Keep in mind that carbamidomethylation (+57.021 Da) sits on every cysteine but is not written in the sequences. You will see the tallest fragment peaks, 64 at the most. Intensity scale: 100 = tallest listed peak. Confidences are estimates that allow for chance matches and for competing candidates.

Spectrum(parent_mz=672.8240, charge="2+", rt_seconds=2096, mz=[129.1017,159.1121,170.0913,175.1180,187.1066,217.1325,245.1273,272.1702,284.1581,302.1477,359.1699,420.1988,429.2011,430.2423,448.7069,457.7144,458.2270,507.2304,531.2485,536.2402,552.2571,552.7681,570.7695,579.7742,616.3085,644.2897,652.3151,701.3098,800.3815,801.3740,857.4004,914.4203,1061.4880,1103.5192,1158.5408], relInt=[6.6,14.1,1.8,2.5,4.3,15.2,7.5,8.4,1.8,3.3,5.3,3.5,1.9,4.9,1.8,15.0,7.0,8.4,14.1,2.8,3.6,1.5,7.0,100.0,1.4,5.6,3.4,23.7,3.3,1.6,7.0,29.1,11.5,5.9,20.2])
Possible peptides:
  SVPFGGVGHSGMGR (prob. 99%)
Chemical formula: C57H89N19O17S | Mass error: -5.2 ppm | Explained intensity: 86% | Bonds covered: 10 of 13 | Source protein: Aldehyde dehydrogenase family 3 member B2 (ALDH3B2, P48448) | Position in protein: 318-331 | Precursor neutral mass: 1343.633 Da | Residues whose order the peaks leave open: S1-V2, G11-G13
Peak assignments:
a2+: 159.11
y1+: 175.12
b2+: 187.11
int(PF-CO): 217.13
int(PF): 245.13
b3+: 284.16
int(PFG): 302.15
int(PFGG): 359.17
y4+: 420.20
y9++: 429.20
y10-H2O++: 448.71
y10++: 457.71
y5+: 507.23
y11++: 531.25
y12-H2O++: 570.77
y12++: 579.77
y6+: 644.29
y7+: 701.31
y8+: 800.38
y9+: 857.40
y10+: 914.42
y11+: 1061.49
y12+: 1158.54

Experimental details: The material is from Homo sapiens. Fragmentation type: HCD.